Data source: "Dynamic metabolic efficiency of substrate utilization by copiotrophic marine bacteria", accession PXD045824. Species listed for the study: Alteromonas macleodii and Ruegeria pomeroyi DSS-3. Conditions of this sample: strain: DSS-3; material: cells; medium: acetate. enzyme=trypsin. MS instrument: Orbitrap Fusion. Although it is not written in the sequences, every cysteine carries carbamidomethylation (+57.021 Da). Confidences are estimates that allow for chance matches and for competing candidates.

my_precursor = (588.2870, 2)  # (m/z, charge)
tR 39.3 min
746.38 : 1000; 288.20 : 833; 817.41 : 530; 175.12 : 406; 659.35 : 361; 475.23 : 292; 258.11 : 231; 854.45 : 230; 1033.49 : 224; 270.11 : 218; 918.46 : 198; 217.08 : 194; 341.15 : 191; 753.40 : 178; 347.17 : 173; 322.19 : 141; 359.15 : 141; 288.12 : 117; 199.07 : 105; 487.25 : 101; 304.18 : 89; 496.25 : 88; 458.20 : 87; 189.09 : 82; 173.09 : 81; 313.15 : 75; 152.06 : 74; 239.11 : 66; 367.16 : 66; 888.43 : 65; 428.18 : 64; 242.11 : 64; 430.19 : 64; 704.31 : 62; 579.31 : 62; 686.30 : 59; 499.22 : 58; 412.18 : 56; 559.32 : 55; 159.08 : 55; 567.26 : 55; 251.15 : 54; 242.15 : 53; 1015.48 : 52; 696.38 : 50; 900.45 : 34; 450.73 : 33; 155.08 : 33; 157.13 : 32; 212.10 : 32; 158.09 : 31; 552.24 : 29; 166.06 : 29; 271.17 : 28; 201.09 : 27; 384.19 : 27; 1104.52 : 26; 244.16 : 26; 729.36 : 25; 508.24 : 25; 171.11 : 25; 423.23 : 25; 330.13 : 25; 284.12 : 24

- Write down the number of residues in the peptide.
  Number of residues: 12.

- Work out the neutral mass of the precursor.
  1174.559 Da, obtained as 2 × (m/z − 1.00728).

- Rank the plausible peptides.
  AADTASAIQGDR
Estimated confidence: almost certain, 99%
Competing matches: none

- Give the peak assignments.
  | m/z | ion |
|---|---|
| 175.12 | y1 |
| 347.17 | y3 |
| 475.23 | y4 |
| 659.35 | y6 |
| 746.38 | y7 |
| 817.41 | y8 |
| 918.46 | y9 |
| 1033.49 | y10 |
| 1104.52 | y11 |
| 258.11 | b3 |
| 359.15 | b4 |
| 430.19 | b5 |
| 158.09 | y1-NH3 |
| 458.20 | y4-NH3 |
| 900.45 | y9-H2O |
| 450.73 | y9-H2O++ |
| 1015.48 | y10-H2O |
| 508.24 | y10-H2O++ |
| 341.15 | b4-H2O |
| 412.18 | b5-H2O |
| 155.08 | TA-H2O internal |
| 159.08 | AS internal |
| 173.09 | TA internal |
| 189.09 | DT-CO internal |
| 199.07 | DT-H2O internal |
| 217.08 | DT internal |
| 242.15 | IQ internal |
| 270.11 | ADT-H2O internal |
| 288.12 | ADT internal |
Probably co-isolated: ALHTGHGVDIR, charge 2, m/z 588.32; its peaks: y2 288.20, b3 322.19, b4 423.23, y5 559.32, y6 696.38, y7 753.40, y8 854.45, b9 888.43